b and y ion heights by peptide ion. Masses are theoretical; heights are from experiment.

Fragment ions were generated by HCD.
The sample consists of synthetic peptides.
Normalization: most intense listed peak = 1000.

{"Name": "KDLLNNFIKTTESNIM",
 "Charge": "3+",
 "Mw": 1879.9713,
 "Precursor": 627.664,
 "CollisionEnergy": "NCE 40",
 "peakList": [[150.058, 1000, "y1"], [244.129, 218, "b2"], [263.142, 131, "y2"], [349.695, 14, "b6^2"], [357.213, 281, "b3"], [423.229, 26, "b7^2"], [470.297, 204, "b4"], [584.340, 107, "b5"], [594.343, 38, "b10^2"], [644.867, 25, "b11^2"], [698.383, 171, "b6"], [709.388, 23, "b12^2"], [752.904, 21, "b13^2"], [809.925, 56, "b14^2"], [845.452, 200, "b7"], [958.536, 323, "b8"], [1086.631, 47, "b9"], [1187.678, 15, "b10"]]}

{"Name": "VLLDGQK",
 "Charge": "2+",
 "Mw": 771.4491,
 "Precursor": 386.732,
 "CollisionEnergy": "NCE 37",
 "peakList": [[147.113, 542, "y1"], [213.160, 281, "b2"], [275.171, 106, "y2"], [332.193, 1000, "y3"], [447.220, 596, "y4"], [560.304, 570, "y5"], [673.388, 205, "y6"]]}

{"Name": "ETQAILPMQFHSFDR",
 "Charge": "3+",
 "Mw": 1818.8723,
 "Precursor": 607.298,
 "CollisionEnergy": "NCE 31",
 "peakList": [[175.119, 72, "y1"], [231.098, 66, "b2"], [331.156, 7, "y5^2"], [359.156, 47, "b3"], [404.690, 7, "y6^2"], [430.193, 59, "b4"], [437.214, 24, "y3"], [468.720, 33, "y7^2"], [524.246, 107, "y4"], [534.240, 95, "y8^2"], [543.277, 10, "b5"], [582.766, 1000, "y9^2"], [639.308, 429, "y10^2"], [661.305, 131, "y5"], [695.850, 45, "y11^2"], [731.369, 45, "y12^2"], [808.374, 139, "y6"], [936.432, 140, "y7"], [1067.473, 71, "y8"], [1164.526, 262, "y9"], [1277.609, 23, "y10"]]}

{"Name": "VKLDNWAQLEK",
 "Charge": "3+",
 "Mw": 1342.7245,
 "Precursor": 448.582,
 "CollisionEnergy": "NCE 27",
 "peakList": [[147.113, 174, "y1"], [228.171, 98, "b2"], [259.153, 35, "y4^2"], [276.155, 155, "y2"], [285.666, 16, "b5^2"], [294.671, 49, "y5^2"], [341.255, 20, "b3"], [378.706, 113, "b6^2"], [387.711, 50, "y6^2"], [389.239, 306, "y3"], [414.224, 55, "b7^2"], [456.282, 68, "b4"], [478.253, 7, "b8^2"], [502.246, 22, "y8^2"], [517.298, 650, "y4"], [570.325, 193, "b5"], [588.335, 1000, "y5"], [599.317, 32, "b10^2"], [622.835, 196, "y10^2"], [756.404, 205, "b6"], [774.414, 86, "y6"], [827.441, 57, "b7"], [888.457, 19, "y7"], [955.500, 30, "b8"], [1003.484, 25, "y8"], [1116.568, 9, "y9"]]}

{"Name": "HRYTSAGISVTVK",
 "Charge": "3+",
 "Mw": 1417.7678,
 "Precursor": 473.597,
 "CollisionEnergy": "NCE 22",
 "peakList": [[147.113, 288, "y1"], [147.587, 22, "b2^2"], [229.119, 42, "b3^2"], [246.181, 100, "y2"], [267.168, 46, "y5^2"], [279.643, 127, "b4^2"], [294.167, 16, "b2"], [323.159, 318, "b5^2"], [323.710, 117, "y6^2"], [347.229, 131, "y3"], [352.221, 57, "y7^2"], [358.677, 732, "b6^2"], [387.188, 521, "b7^2"], [387.740, 66, "y8^2"], [431.256, 22, "y9^2"], [443.730, 559, "b8^2"], [446.297, 109, "y4"], [457.231, 10, "b3"], [487.246, 263, "b9^2"], [533.329, 1000, "y5"], [536.780, 74, "b10^2"], [558.278, 63, "b4"], [587.304, 326, "b11^2"], [636.838, 76, "b12^2"], [641.362, 92, "y12^2"], [645.310, 122, "b5"], [646.413, 141, "y6"], [703.435, 607, "y7"], [716.347, 150, "b6"], [773.369, 323, "b7"], [774.472, 97, "y8"], [861.504, 60, "y9"], [886.453, 52, "b8"], [973.485, 10, "b9"]]}

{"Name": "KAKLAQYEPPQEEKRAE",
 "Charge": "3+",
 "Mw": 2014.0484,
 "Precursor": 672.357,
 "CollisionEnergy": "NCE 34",
 "peakList": [[148.060, 88, "y1"], [200.139, 54, "b2"], [219.098, 57, "y2"], [316.672, 6, "y5^2"], [320.711, 6, "b6^2"], [328.234, 45, "b3"], [375.199, 43, "y3"], [381.193, 5, "y6^2"], [402.242, 20, "b7^2"], [441.318, 27, "b4"], [445.222, 23, "y7^2"], [466.764, 29, "b8^2"], [493.749, 362, "y8^2"], [503.294, 116, "y4"], [512.355, 44, "b5"], [515.290, 52, "b9^2"], [542.275, 1000, "y9^2"], [606.796, 6, "y10^2"], [627.846, 6, "b11^2"], [632.336, 85, "y5"], [640.414, 70, "b6"], [688.328, 14, "y11^2"], [752.357, 5, "y12^2"], [761.379, 148, "y6"], [787.876, 28, "y13^2"], [803.477, 51, "b7"], [844.418, 12, "y14^2"], [889.437, 105, "y7"], [908.465, 25, "y15^2"], [932.520, 179, "b8"], [934.505, 11, "b16^2"], [943.984, 12, "y16^2"], [986.490, 352, "y8"], [1029.573, 7, "b9"], [1083.543, 348, "y9"], [1212.585, 16, "y10"], [1375.649, 10, "y11"]]}

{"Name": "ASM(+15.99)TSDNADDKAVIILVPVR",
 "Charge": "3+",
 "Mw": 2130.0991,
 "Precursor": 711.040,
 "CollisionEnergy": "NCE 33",
 "peakList": [[159.076, 72, "b2"], [175.119, 169, "y1"], [306.112, 83, "b3"], [371.240, 580, "y3"], [407.159, 63, "b4"], [470.309, 628, "y4"], [554.384, 51, "y10^2"], [576.727, 65, "b11^2"], [583.393, 996, "y5"], [611.898, 30, "y11^2"], [612.246, 151, "b12^2"], [661.780, 49, "b13^2"], [696.477, 1000, "y6"], [718.322, 26, "b14^2"], [761.951, 114, "y14^2"], [794.299, 30, "b8"], [809.561, 883, "y7"], [819.465, 128, "y15^2"], [862.981, 267, "y16^2"], [908.629, 332, "y8"], [913.505, 380, "y17^2"], [979.666, 312, "y9"], [987.022, 31, "y18^2"], [1107.761, 41, "y10"], [1152.447, 34, "b11"], [1222.788, 31, "y11"], [1322.553, 101, "b13"], [1435.637, 28, "b14"]]}

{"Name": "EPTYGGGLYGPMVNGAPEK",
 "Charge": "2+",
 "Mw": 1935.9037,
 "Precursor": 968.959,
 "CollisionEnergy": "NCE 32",
 "peakList": [[147.113, 112, "y1"], [227.103, 225, "b2"], [276.155, 69, "y2"], [328.150, 68, "b3"], [373.208, 1000, "y3"], [444.245, 111, "y4"], [471.739, 17, "y9^2"], [491.214, 43, "b4"], [501.267, 259, "y5"], [605.257, 21, "b6"], [615.310, 447, "y6"], [662.278, 66, "b7"], [695.345, 25, "y14^2"], [714.378, 163, "y7"], [775.362, 78, "b8"], [845.419, 38, "y8"], [904.438, 38, "y18^2"], [938.425, 36, "b9"], [942.471, 426, "y9"], [995.447, 35, "b10"], [999.493, 883, "y10"], [1162.556, 613, "y11"], [1275.640, 111, "y12"], [1332.662, 140, "y13"], [1389.683, 215, "y14"], [1446.705, 359, "y15"], [1609.768, 92, "y16"], [1710.816, 51, "y17"]]}